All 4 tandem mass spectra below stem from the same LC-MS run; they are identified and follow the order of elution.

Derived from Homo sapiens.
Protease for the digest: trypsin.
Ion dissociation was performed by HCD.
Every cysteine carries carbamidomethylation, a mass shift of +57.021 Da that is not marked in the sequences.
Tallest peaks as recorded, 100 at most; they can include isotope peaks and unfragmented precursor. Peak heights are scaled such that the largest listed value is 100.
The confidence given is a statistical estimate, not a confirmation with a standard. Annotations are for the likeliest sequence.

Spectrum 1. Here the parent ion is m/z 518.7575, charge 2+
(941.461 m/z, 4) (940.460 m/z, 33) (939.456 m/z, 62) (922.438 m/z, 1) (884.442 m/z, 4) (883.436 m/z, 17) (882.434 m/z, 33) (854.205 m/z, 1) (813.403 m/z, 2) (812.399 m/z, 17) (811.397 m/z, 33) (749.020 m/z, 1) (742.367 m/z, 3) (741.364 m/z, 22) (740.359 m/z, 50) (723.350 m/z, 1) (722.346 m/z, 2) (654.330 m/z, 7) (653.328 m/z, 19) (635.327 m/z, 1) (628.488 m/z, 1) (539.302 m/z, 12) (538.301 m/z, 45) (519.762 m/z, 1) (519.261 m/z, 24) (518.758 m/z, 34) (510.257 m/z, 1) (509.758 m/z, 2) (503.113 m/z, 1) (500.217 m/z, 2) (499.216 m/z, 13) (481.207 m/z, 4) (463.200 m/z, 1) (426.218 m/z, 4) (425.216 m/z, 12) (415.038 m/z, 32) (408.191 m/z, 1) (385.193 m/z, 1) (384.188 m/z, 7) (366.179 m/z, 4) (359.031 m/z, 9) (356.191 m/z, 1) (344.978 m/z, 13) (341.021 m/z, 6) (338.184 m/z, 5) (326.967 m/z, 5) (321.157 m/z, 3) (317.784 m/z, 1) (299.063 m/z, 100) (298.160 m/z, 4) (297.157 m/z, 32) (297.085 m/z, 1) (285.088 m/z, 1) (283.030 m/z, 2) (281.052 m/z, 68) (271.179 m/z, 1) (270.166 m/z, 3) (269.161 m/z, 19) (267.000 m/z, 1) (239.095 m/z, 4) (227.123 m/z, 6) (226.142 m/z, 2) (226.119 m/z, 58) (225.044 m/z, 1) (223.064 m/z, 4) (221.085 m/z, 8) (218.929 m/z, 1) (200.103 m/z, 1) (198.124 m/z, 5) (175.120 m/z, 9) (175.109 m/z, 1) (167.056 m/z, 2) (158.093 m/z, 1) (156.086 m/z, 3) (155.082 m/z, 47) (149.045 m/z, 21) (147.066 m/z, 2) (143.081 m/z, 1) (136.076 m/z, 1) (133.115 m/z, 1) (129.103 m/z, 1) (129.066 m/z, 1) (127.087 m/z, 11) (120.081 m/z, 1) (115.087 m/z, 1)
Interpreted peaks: y1 (175.120) | y2 (338.184) | y3 (425.216) | y4 (538.301) | y5 (653.328) | y6 (740.359) | y7 (811.397) | y8 (882.434) | y9 (939.456) | b2 (155.082) | b3 (226.119) | b4 (297.157) | b5 (384.188) | b6 (499.216) | y1-17 (158.093) | y2-17 (321.157) | y3-17 (408.191) | y6-18 (722.346) | y9-17 (922.438) | b5-18 (366.179) | b6-18 (481.207) | a2 (127.087) | a3 (198.124) | a4 (269.161) | a5 (356.191) | prec-18^2 (509.758) | prec^2 (518.758) | int AA-28 (115.087) | int GA (129.066) | int AA (143.081) | int GAA (200.103) | Y immonium (136.076) | b2 iso1 (156.086) | b3 iso1 (227.123) | a4 iso1 (270.166) | b4 iso1 (298.160) | b5 iso1 (385.193) | y3 iso1 (426.218) | b6 iso1 (500.217) | prec-18^2 iso1 (510.257) | prec^2 iso1 (519.261) | prec^2 iso2 (519.762) | y4 iso1 (539.302) | y5 iso1 (654.330) | y6-18 iso1 (723.350) | y6 iso1 (741.364) | y6 iso2 (742.367) | y7 iso1 (812.399) | y7 iso2 (813.403) | y8 iso1 (883.436) | y8 iso2 (884.442) | y9 iso1 (940.460) | y9 iso2 (941.461)
Top candidate: PGAASN[+0.9840]LSYR
Conf.: near certain
Not ruled out: n/a
Calculated monoisotopic mass: 1035.4985 Da | Error: +1.9 ppm | Matched intensity: 70% | Stretches of unproven order: none

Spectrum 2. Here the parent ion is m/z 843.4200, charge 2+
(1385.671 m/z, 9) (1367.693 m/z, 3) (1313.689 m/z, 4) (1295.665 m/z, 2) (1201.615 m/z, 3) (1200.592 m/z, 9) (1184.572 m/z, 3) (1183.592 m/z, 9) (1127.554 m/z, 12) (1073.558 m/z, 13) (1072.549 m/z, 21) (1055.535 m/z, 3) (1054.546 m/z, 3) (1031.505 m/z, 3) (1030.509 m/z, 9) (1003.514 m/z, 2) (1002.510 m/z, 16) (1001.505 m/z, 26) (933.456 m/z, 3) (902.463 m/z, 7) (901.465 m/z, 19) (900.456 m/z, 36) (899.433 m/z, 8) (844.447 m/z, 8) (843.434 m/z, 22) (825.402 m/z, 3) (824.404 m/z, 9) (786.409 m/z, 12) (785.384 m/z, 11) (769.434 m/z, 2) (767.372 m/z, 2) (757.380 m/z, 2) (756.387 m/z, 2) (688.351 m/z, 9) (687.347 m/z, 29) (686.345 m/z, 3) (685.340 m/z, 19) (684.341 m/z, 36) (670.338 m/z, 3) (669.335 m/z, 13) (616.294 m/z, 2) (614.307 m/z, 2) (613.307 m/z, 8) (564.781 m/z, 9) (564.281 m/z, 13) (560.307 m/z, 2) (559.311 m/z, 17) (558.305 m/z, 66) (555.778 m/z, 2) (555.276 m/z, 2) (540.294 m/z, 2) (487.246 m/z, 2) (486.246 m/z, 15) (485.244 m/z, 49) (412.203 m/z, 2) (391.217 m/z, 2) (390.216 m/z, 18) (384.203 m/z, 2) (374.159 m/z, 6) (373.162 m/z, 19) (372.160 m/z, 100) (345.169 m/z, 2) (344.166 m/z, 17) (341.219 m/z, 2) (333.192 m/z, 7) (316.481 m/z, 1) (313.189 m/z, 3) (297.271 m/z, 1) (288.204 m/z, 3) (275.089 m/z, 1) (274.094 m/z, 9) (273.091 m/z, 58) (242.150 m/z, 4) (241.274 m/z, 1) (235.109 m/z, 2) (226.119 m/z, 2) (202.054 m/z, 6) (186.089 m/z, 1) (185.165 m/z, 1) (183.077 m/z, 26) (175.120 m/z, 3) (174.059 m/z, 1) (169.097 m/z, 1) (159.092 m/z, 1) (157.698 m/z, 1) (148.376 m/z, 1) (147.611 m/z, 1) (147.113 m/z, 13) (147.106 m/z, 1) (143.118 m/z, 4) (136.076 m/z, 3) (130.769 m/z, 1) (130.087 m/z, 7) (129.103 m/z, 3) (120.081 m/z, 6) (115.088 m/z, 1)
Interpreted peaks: y1 (147.113) | y2 (333.192) | y3 (390.216) | y5 (558.305) | y6 (687.347) | y7 (786.409) | y9 (900.456) | y10 (1001.505) | y11 (1072.549) | y12 (1200.592) | y13 (1313.689) | y1-18 (129.103) | y1-17 (130.087) | y6-18 (669.335) | y11-18 (1054.546) | y12-17 (1183.592) | y13-18 (1295.665) | int PAG (226.119) | int LQA (313.189) | int VLQ (341.219) | W immonium (159.092) | y3 iso1 (391.217) | y5 iso1 (559.311) | y6-18 iso1 (670.338) | y6 iso1 (688.351) | y9 iso1 (901.465) | y9 iso2 (902.463) | y10 iso1 (1002.510) | y10 iso2 (1003.514) | y11 iso1 (1073.558)
Top candidate: [+42.0106]-CAVLQATGGVEPAGWK
Conf.: near certain
Not ruled out: n/a
Calculated monoisotopic mass: 1684.8243 Da | Error: +0.7 ppm | Matched intensity: 40% | Stretches of unproven order: C1-V3, P12-A13

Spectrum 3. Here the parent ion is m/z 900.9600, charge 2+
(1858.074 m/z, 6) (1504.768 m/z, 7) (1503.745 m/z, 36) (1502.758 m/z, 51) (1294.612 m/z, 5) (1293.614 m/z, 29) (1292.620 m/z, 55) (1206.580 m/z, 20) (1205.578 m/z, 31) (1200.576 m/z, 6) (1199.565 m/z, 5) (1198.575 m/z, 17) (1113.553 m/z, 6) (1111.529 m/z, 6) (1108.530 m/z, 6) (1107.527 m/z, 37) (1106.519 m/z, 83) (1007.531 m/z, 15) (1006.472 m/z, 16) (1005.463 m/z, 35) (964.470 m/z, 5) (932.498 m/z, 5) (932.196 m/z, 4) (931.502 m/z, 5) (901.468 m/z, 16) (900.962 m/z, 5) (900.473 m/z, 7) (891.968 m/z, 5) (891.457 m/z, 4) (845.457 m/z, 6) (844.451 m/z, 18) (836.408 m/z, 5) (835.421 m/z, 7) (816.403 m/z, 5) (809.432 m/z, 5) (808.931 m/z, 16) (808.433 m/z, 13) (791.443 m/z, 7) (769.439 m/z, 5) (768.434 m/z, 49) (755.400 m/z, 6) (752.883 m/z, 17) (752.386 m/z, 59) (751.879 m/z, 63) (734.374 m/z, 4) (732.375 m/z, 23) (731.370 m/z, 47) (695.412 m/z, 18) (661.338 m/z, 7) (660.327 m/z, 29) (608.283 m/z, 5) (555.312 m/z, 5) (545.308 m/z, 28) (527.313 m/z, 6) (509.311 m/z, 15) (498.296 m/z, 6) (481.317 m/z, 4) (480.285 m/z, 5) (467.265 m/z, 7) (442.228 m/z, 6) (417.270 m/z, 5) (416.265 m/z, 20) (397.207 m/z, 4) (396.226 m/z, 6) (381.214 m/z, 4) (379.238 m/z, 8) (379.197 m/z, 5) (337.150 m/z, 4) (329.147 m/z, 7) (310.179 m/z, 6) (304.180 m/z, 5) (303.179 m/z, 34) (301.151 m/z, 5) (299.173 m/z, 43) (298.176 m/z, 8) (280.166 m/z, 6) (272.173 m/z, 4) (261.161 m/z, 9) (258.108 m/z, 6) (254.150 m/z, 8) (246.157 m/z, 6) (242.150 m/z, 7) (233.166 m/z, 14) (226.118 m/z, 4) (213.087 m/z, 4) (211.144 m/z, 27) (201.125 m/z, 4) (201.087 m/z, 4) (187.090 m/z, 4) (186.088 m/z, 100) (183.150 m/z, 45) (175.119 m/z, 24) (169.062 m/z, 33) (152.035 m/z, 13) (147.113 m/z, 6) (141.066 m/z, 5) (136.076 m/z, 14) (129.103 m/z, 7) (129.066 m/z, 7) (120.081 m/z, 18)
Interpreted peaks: y1 (175.119) | y2 (246.157) | y3 (303.179) | y4 (416.265) | y5 (545.308) | y6 (660.327) | y7 (731.370) | y8 (844.451) | b2 (186.088) | b3 (299.173) | b4 (396.226) | b5 (509.311) | b7 (695.412) | b2-17 (169.062) | b4-17 (379.197) | a5 (481.317) | prec-18^2 (891.457) | prec^2 (900.473) | int IGA (242.150) | int PIS-18 (280.166) | int PIS (298.176) | int PISVT (498.296) | b2 iso1 (187.090) | y3 iso1 (304.180) | y4 iso1 (417.270) | y7 iso1 (732.375) | y8 iso1 (845.457)
Top candidate: GQLPISVTCIADEIGAR as its M+1 isotope
Conf.: very likely
Not ruled out: n/a
Calculated monoisotopic mass: 1798.9247 Da | Matched intensity: 33% | Stretches of unproven order: G1-Q2, S6-V7, T8-C9

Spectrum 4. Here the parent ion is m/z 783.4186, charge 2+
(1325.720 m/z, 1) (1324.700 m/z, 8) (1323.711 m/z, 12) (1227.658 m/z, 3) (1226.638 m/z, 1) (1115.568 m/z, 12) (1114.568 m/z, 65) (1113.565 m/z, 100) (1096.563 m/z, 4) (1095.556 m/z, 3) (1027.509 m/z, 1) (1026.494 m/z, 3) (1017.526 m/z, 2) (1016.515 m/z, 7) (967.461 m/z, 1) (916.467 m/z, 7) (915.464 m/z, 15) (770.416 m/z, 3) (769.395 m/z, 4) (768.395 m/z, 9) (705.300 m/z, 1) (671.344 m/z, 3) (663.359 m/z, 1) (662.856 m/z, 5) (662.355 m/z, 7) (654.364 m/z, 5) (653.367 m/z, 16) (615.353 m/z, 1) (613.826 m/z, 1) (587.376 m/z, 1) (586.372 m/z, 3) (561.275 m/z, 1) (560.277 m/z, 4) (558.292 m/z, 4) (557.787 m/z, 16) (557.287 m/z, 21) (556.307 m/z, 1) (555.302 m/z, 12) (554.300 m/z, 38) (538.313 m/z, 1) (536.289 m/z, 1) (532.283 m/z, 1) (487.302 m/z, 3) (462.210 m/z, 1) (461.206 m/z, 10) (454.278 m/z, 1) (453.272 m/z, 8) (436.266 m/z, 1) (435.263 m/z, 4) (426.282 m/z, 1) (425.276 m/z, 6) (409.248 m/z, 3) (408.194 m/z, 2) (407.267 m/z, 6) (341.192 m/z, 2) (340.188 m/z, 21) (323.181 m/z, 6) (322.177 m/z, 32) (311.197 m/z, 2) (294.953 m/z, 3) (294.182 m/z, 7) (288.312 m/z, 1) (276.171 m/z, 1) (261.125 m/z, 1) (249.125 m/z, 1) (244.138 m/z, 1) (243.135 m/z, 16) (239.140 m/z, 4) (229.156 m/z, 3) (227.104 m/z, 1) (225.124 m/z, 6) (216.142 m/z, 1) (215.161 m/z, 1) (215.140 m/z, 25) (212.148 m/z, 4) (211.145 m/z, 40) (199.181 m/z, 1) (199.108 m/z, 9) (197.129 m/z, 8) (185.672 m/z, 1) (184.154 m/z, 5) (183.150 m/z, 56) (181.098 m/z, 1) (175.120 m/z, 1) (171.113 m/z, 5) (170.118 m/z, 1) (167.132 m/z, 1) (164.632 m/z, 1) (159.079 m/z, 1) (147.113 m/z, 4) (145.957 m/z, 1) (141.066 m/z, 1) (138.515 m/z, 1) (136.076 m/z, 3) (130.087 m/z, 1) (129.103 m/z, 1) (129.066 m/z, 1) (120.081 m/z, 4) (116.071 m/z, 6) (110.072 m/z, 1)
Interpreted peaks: y1 (147.113) | y2 (294.182) | y4 (554.300) | y5 (653.367) | y6 (768.395) | y7 (915.464) | y8 (1016.515) | y9 (1113.565) | y9^2 (557.287) | y10^2 (613.826) | y11 (1323.711) | y11^2 (662.355) | b2 (243.135) | b3 (340.188) | b4 (453.272) | y1-18 (129.103) | y1-17 (130.087) | y2-18 (276.171) | y4-18 (536.289) | y9-18 (1095.556) | b2-18 (225.124) | b3-18 (322.177) | b4-18 (435.263) | a2 (215.140) | a4 (425.276) | int PT-28 (171.113) | int PT-18 (181.098) | int LP-28 (183.150) | int VP (197.129) | int PT (199.108) | int LP (211.145) | int TF (249.125) | int PY (261.125) | int PYF (408.194) | int PLPT (409.248) | int PTFD (461.206) | int PTFDV (560.277) | int PLPTFD (671.344) | F immonium (120.081) | Y immonium (136.076) | int LP-28 iso1 (184.154) | int LP iso1 (212.148) | a2 iso1 (216.142) | b2 iso1 (244.138) | b3-18 iso1 (323.181) | b3 iso1 (341.192) | a4 iso1 (426.282) | b4-18 iso1 (436.266) | b4 iso1 (454.278) | int PTFD iso1 (462.210) | y4 iso1 (555.302) | y4 iso2 (556.307) | y9^2 iso1 (557.787) | y9^2 iso2 (558.292) | int PTFDV iso1 (561.275) | y5 iso1 (654.364) | y11^2 iso1 (662.856) | y11^2 iso2 (663.359) | y6 iso1 (769.395) | y7 iso1 (916.467) | y8 iso1 (1017.526) | y9-18 iso1 (1096.563) | y9 iso1 (1114.568) | y9 iso2 (1115.568)
Top candidate: ELPLPTFDVPYFK
Conf.: near certain
Not ruled out: n/a
Calculated monoisotopic mass: 1564.8177 Da | Error: +3.1 ppm | Matched intensity: 91% | Stretches of unproven order: E1-L2, P10-Y11